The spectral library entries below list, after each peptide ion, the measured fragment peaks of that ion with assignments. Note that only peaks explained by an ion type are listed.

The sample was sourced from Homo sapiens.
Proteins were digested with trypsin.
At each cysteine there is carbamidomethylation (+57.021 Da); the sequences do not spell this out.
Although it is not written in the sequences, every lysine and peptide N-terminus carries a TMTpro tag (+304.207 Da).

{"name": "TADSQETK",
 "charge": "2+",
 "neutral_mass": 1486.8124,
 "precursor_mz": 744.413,
 "mass": [305.215, 378.267, 406.262, 451.320, 477.300, 552.367, 592.327, 679.358, 681.413, 779.422, 789.407, 807.417, 809.468, 896.501, 908.464, 936.459, 1011.528, 1037.511, 1082.566],
 "h": [49, 12, 56, 66, 23, 56, 100, 21, 31, 9, 9, 28, 12, 60, 10, 48, 14, 21, 19],
 "label": ["tag ion", "a1", "b1", "y1", "b2", "y2", "b3", "b4", "y3", "a5", "b5-H2O", "b5", "y4", "y5", "a6", "b6", "y6", "b7", "y7"]}
Posterior probability: 0.99

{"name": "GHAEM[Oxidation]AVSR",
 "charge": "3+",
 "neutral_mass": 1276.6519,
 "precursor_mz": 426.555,
 "mass": [102.055, 110.072, 111.073, 112.087, 175.119, 245.124, 262.151, 285.670, 305.214, 350.191, 361.219, 362.236, 432.257, 471.300, 499.295, 515.294, 644.337, 715.373, 852.429],
 "h": [7, 100, 5, 7, 30, 7, 5, 12, 18, 8, 7, 39, 15, 58, 74, 22, 17, 18, 5],
 "label": ["imm(E)", "imm(H)", "imm(H) 13C", "imm(R-NH3)", "y1", "y2-NH3", "y2", "b3++", "tag ion", "b4++", "y3", "b1", "y4", "a2", "b2", "y5-CH4SO", "y6-CH4SO", "y7-CH4SO", "y8-CH4SO"]}
Posterior probability: 0.90

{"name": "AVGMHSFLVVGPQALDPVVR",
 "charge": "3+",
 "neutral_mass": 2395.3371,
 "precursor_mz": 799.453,
 "mass": [101.071, 110.072, 120.081, 175.119, 257.161, 376.252, 453.282, 470.309, 475.320, 532.342, 565.309, 635.389, 663.382, 859.475, 869.462, 887.473, 994.569, 1006.547, 1016.531, 1034.541, 1051.589, 1119.628, 1147.626, 1150.657, 1249.729],
 "h": [7, 52, 7, 23, 5, 5, 9, 100, 4, 14, 5, 7, 42, 15, 69, 77, 11, 15, 51, 26, 23, 8, 30, 20, 6],
 "label": ["imm(Q)", "imm(H)", "imm(F)", "y1", "y2-NH3", "b1", "y4-NH3", "y4", "b2", "b3", "b8-H2O++", "a4", "b4", "a6", "b6-H2O", "b6", "y9", "a7", "b7-H2O", "b7", "y10", "a8", "b8", "y11", "y12"]}
Posterior probability: 0.99

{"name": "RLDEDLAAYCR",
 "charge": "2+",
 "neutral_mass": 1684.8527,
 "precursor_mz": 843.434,
 "mass": [112.087, 136.076, 158.092, 175.119, 318.123, 324.101, 461.315, 467.251, 481.186, 523.793, 569.250, 594.830, 640.286, 672.399, 676.362, 689.427, 753.371, 818.467, 834.428, 868.399, 916.468, 933.496, 997.441, 1117.616, 1160.659, 1188.652, 1225.550],
 "h": [15, 30, 12, 56, 35, 10, 17, 29, 15, 12, 11, 47, 10, 14, 10, 50, 100, 12, 13, 16, 18, 69, 44, 50, 22, 16, 16],
 "label": ["imm(R-NH3)", "imm(Y)", "y1-NH3", "y1", "y2-NH3", "internal YC", "b1", "b5++", "y3-NH3", "b6++", "y4", "b8++", "y5", "b3-NH3", "b9++", "b3", "y6", "b4", "prec-H2O++", "y7", "b5-NH3", "b5", "y8", "b7", "a8", "b8", "y10"]}
Posterior probability: 0.99